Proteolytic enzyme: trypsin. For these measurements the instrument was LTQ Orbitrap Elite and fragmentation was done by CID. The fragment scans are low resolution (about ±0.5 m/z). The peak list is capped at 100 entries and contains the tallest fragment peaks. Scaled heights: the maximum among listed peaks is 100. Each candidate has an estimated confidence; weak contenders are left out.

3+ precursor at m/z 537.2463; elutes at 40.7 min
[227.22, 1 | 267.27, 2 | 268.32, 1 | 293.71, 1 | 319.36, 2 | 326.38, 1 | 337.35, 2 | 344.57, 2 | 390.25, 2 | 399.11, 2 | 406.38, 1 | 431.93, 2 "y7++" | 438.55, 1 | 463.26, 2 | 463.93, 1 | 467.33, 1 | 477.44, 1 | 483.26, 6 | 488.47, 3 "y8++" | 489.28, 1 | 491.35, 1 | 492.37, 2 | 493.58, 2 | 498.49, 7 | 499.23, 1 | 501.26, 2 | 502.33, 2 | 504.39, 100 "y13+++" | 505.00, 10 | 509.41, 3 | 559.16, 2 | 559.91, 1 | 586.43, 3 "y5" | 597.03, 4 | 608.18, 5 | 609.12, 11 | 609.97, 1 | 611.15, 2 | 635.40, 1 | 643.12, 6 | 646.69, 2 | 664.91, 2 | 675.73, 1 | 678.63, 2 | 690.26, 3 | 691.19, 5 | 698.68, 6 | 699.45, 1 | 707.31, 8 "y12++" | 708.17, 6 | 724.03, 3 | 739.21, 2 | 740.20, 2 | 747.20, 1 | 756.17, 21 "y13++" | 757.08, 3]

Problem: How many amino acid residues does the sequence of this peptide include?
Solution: Residues: 14.

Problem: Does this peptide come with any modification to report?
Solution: Yes, the peptide has oxidation on M8.

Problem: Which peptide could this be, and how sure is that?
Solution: VPEGDHIM(+15.99)EPVAYH, probability 98%

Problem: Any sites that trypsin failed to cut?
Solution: Zero missed sites.

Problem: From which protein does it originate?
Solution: Protein timeless (tim, P49021), residues 1031 to 1044.

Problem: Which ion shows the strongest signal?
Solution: For m/z 504.39, the assignment is y13+++: the last 13 residues (PEGDHIMEPVAYH), charge 3+.

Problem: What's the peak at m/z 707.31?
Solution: m/z 707.31 is y12++: the last 12 residues (EGDHIMEPVAYH), charge 2+.